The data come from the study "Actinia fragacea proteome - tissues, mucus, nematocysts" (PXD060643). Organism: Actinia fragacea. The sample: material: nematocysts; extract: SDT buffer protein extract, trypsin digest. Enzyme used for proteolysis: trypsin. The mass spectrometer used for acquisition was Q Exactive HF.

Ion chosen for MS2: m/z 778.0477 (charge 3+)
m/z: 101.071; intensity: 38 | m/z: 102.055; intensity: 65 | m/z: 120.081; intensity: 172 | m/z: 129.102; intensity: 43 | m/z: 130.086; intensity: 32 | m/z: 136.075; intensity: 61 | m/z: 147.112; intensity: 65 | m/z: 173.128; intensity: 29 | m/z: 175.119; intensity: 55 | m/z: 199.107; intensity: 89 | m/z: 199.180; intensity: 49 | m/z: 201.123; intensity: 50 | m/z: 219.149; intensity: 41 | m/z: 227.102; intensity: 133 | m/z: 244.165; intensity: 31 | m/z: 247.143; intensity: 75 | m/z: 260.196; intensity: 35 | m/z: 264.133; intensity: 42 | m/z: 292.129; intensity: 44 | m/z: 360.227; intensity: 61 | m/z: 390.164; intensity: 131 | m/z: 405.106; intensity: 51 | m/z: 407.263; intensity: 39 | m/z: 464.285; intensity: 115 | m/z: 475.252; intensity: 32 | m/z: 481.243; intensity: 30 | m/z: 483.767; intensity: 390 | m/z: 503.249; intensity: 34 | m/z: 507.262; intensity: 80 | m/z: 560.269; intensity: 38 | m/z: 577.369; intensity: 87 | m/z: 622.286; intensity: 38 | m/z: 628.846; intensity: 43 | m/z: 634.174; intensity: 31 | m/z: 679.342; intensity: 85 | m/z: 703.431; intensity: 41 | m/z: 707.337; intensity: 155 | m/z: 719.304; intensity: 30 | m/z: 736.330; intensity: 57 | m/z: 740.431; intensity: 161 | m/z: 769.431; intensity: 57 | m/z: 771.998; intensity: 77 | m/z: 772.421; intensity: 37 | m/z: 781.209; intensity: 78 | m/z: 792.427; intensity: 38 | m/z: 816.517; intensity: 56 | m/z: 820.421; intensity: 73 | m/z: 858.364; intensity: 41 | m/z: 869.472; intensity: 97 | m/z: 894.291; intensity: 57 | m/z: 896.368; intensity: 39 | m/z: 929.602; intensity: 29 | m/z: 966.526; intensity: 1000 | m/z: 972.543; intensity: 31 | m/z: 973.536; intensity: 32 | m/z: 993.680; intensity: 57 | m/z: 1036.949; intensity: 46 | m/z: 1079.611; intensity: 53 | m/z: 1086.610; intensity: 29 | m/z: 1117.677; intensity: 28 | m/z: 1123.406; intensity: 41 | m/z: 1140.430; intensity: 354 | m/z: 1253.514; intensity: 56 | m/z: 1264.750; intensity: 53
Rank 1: VFIM(+15.99)DNC(+57.02)EDLIPEYLGFIK
Est. probability: 99%
Other contenders: -
Modifications: oxidation on M4 and carbamidomethylation on C7
Molecular formula: C107H162N22O32S2
Calculated mass: 2331.1167 Da
Error: +2.0 ppm
Matched intensity: 75%
Backbone bonds with an ion: 16 of 18
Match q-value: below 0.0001
Observed mass: 2331.121 Da
Residues the ladder does not order: V1-F2, E8-D9
Peak labels:
966.526	y8
483.767	y8^2
1140.430	b9
120.081	imm. F
740.431	y6
707.337	PEYLGF internal
227.102	PE internal
390.164	PEY internal
464.285	y4
869.472	y7
199.107	PE-CO internal
577.369	y5
507.262	b4
247.143	b2
147.112	y1
102.055	imm. E
360.227	b3
136.075	imm. Y
736.330	b6
1253.514	b10
1079.611	y9
405.106	C(+57.02)ED internal
129.102	y1-H2O
219.149	a2
1123.406	b9-NH3
896.368	b7
407.263	y3
560.269	PEYLG internal
622.286	b5
260.196	y2
503.249	IPEY internal
475.252	y8-NH3^2
130.086	y1-NH3
481.243	YLGF internal
719.304	b6-NH3
Further peaks fit a co-eluting peptide: QYFSTLLTAVLTAK, charge 2, m/z 778.44; its peaks: b2 292.129, y7 703.431, y8 816.517, y9 929.602, y11 1117.677, y12 1264.750